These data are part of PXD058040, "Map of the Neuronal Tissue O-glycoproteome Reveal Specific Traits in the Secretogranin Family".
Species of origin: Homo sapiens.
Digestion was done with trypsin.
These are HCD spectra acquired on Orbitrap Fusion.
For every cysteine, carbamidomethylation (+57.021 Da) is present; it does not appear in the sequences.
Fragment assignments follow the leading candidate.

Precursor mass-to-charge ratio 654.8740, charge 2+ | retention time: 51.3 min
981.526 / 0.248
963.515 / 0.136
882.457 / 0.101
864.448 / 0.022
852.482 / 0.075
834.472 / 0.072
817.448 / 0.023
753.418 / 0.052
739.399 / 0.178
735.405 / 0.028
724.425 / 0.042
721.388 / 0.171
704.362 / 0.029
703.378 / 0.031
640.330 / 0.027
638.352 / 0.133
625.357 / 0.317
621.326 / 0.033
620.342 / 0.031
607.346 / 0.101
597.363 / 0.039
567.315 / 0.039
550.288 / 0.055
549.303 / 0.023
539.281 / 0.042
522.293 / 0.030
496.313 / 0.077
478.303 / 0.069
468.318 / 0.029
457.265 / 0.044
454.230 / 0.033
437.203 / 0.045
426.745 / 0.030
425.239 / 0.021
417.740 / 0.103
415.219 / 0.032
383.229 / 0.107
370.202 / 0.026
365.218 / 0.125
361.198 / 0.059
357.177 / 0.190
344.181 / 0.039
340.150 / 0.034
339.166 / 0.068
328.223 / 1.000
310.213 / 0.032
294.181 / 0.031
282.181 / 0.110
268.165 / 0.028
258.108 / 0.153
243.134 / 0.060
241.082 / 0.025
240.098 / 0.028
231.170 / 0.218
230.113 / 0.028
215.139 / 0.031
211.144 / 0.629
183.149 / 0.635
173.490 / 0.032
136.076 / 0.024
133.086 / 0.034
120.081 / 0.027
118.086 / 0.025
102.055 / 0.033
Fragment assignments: y1 +V (118.086) | y2 +L (231.170) | y3 +P (328.223) | y4 +E (457.265) | b2 +QE (258.108) | b3 +V (357.177) | b4 +P (454.230) | b5 +L (567.315) | b6 +A (638.352) | b7 +T (739.399) | b8 +L (852.482) | b9 +E (981.526) | y3-H2O (310.213) | y7-H2O (724.425) | b2-H2O (240.098) | b2-NH3 (241.082) | b3-H2O (339.166) | b3-NH3 (340.150) | b4-NH3 (437.203) | b5-H2O (549.303) | b5-NH3 (550.288) | b6-H2O (620.342) | b6-NH3 (621.326) | b7-H2O (721.388) | b8-H2O (834.472) | b9-H2O (963.515) | a2 (230.113) | internal-PL-CO (183.149) | internal-PL (211.144) | internal-TL (215.139) | internal-LE (243.134) | internal-PLA (282.181) | internal-TLE (344.181) | internal-PLAT (383.229) | internal-ATLE (415.219) | internal-PLATL (496.313) | internal-PLATLE (625.357) | imm(E) (102.055)
Sequence: QEVPLATLEPLV, 99%
Chemical formula: C60H101N13O19
Calculated monoisotopic mass: 1307.7337 Da
Bonds covered: 10 of 11
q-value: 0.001
Measured neutral mass: 1307.733 Da